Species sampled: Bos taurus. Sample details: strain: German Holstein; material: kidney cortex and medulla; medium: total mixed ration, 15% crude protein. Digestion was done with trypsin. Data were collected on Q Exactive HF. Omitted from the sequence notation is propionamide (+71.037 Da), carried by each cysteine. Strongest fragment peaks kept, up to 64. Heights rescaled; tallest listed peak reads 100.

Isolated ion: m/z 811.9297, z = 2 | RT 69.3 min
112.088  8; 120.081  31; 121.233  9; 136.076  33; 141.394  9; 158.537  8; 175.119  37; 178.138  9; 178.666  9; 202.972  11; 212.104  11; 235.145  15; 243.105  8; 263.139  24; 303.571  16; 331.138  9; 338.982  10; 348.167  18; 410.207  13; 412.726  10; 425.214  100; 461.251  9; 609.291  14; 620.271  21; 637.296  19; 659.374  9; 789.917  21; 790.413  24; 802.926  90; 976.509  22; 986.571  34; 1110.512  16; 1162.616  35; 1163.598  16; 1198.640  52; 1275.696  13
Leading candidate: [Formyl]-YRLPTTLLPDSYR
Confidence: 40%
Precursor neutral mass: 1621.845 Da
Annotation: 112.09 = immonium R-17 | 136.08 = immonium Y | 175.12 = y1 | 331.14 = b2-17 | 348.17 = b2 | 425.21 = y3 | 461.25 = b3 | 620.27 = y5-17 | 637.30 = y5 | 802.93 = parent-18^2+ | 986.57 = b8 | 1162.62 = y10 | 1198.64 = b10 | 1275.70 = y11